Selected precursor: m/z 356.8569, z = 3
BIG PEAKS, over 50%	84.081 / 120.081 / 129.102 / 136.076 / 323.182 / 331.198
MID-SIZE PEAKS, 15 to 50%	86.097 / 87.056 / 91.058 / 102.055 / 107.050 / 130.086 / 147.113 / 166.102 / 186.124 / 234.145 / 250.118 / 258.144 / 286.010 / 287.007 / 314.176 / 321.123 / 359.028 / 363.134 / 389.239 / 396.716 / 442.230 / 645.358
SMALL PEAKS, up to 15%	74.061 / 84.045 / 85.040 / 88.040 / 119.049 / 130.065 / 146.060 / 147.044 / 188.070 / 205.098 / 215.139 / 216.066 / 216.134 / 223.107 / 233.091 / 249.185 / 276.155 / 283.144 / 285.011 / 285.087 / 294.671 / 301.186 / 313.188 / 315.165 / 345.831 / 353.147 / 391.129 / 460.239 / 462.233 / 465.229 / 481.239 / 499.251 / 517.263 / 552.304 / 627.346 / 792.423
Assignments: 74.061 is y1++; 84.045 is immonium E-H2O; 84.081 is immonium K-NH3; 86.097 is immonium L/I; 102.055 is immonium E; 129.102 is y1-H2O+; 130.086 is y1-NH3+; 136.076 is immonium Y; 147.113 is y1+; 258.144 is y2-H2O+; 276.155 is y2+; 301.186 is b3+; 389.239 is y3+; 499.251 is b5-H2O+; 517.263 is b5+; 552.304 is y4+
Leading candidate: KTAESYIEK, near certain
Modified residues: none | Chemical formula: C47H77N11O17 | Mass error: -1.0 ppm | Share of listed intensity explained: 38% | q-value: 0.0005 | Neutral mass: 1067.549 Da

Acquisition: Taxonomy: Segatella baroniae B14. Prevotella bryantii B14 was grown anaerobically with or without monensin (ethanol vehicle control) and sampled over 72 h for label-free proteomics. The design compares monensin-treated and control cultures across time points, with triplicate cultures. Enzymatic digestion was performed using trypsin. Fragment spectra were generated by HCD and measured on Q Exactive HF.